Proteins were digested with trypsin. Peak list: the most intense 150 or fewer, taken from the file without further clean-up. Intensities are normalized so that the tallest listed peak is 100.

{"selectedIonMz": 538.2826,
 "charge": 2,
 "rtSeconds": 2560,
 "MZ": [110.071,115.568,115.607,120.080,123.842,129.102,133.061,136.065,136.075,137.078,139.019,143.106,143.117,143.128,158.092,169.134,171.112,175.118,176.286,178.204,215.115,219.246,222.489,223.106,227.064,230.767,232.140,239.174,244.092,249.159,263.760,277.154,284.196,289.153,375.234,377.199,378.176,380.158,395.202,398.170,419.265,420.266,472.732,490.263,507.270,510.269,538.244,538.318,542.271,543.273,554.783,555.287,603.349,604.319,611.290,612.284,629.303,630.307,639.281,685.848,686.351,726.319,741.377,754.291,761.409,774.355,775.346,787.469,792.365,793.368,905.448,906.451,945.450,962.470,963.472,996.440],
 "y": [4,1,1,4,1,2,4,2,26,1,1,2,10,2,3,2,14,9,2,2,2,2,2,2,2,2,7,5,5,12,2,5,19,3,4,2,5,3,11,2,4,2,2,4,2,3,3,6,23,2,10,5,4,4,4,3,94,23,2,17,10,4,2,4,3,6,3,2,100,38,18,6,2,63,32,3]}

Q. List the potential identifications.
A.
1. LGLYSFYGR [secure]

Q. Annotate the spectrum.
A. 120.080 [imm(F)], 136.075 [imm(Y)], 137.078 [imm(Y) M+1], 143.117 [a2], 158.092 [y1-NH3], 171.112 [b2], 175.118 [y1], 215.115 [y2-NH3], 232.140 [y2], 249.159 [internal LY-CO], 277.154 [internal LY], 284.196 [b3], 378.176 [y3-NH3], 380.158 [internal YSF-H2O], 395.202 [y3], 398.170 [internal YSF], 472.732 [y8-H2O++], 542.271 [y4], 543.273 [y4 M+1], 611.290 [y5-H2O], 629.303 [y5], 630.307 [y5 M+1], 774.355 [y6-H2O], 792.365 [y6], 793.368 [y6 M+1], 905.448 [y7], 906.451 [y7 M+1], 945.450 [y8-NH3], 962.470 [y8], 963.472 [y8 M+1]

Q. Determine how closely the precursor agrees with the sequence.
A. Error in ppm: +0.8 (calculated m/z 538.2822).

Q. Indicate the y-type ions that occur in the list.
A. y1, y2, y3, y4, y5, y6, y7 and y8.

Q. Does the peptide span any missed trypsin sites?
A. The peptide contains none.